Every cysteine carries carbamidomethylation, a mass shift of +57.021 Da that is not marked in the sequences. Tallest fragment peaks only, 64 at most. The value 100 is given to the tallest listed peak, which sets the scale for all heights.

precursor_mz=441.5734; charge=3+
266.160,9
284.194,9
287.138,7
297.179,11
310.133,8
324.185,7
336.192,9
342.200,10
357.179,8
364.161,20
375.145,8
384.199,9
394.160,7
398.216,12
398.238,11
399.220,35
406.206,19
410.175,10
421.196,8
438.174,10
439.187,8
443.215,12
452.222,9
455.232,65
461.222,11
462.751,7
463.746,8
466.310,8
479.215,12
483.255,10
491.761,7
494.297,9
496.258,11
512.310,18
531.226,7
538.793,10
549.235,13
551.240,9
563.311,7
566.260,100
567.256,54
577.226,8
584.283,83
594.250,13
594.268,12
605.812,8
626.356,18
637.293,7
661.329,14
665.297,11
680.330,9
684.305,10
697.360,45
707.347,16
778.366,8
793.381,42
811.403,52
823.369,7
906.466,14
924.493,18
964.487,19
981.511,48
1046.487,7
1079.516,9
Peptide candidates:
* LDIGINIEGNHK | 50%
* LDIGLNIEGNHK | 50%
I/L variants: identical fragment masses.
Ion assignments, assuming the first: y2-H2O at 266.160; b3 at 342.200; internal-NIE at 357.179; y3 at 398.216; internal-IGIN at 398.238; b4 at 399.220; y7²⁺ at 406.206; internal-EGNH at 438.174; y4 at 455.232; y8²⁺ at 462.751; b5-H2O at 494.297; b5 at 512.310; y10-H2O²⁺ at 538.793; y5-H2O at 566.260; y5-NH3 at 567.256; y5 at 584.283; b6 at 626.356; y6-NH3 at 680.330; y6 at 697.360; y7-H2O at 793.381; y7 at 811.403; y8-H2O at 906.466; y8 at 924.493; y9-NH3 at 964.487; y9 at 981.511

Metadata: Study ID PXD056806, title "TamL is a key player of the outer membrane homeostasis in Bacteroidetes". The sample material stems from Flavobacterium johnsoniae. The sample: medium: CYE medium. The proteins were cleaved with trypsin. The mass spectrometer used for acquisition was timsTOF Pro.